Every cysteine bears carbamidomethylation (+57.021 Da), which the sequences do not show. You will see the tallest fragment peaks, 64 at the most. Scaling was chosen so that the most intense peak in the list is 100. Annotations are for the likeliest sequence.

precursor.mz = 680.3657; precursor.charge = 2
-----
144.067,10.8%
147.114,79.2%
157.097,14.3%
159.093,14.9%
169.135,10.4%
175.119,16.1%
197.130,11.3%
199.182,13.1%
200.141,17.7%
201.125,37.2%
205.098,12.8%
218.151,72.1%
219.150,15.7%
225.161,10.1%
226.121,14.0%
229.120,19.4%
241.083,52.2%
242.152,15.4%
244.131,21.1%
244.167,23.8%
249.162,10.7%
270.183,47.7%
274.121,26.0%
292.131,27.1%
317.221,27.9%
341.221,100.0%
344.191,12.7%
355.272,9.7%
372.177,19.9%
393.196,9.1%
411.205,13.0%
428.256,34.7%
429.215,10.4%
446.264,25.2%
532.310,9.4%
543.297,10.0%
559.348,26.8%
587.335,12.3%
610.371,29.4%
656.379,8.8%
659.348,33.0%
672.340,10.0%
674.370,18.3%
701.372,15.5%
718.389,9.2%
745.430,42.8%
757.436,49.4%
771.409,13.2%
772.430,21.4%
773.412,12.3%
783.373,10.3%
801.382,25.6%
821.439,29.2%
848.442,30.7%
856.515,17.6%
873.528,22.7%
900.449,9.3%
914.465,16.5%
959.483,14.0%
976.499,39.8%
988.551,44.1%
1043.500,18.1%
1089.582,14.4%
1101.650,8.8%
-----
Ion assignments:
147.114	y1+ +K
218.151	y2+ +A
317.221	y3+ +V
446.264	y4+ +E
559.348	y5+ +I
745.430	y6+ +W
873.528	y7+ +K
988.551	y8+ +D
144.067	b1+ +[Acetyl]-T
372.177	b3+ +DI
801.382	b6+ +DKW
914.465	b7+ +I
1043.500	b8+ +E
200.141	y2-H2O+
201.125	y2-NH3+
428.256	y4-H2O+
241.083	b2-H2O+
783.373	b6-H2O+
411.205	int WIE-H2O
429.215	int WIE
543.297	int IDKW
159.093	immonium W
Putative IDs: {"[Acetyl]-TDIDKWIEVAK": "almost certain"}
Modifications: acetylation on the N-terminus
Elemental formula: C62H98N14O20
Explained intensity: 43%
Bonds covered: 9 of 10
Protein's organism: Bombyx mori
Observed mass: 1358.717 Da
Order taken from the database: D2-I3
Apparently also in the isolation window: VGLIQFCISPPK (2+), giving b2+ 157.097, y2+ 244.167, b3+ 270.183, y3+ 341.221, y6+ 701.372, y7+ 848.442, y8+ 976.499, y9+ 1089.582

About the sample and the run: Species: Bombyx mori. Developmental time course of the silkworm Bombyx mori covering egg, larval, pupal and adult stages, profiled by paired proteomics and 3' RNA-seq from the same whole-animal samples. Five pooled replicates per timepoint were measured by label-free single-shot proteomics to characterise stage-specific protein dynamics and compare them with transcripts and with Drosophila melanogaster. The protein sample was treated with trypsin for digestion. Tandem mass spectra were obtained on Orbitrap Exploris 480 by means of HCD fragmentation.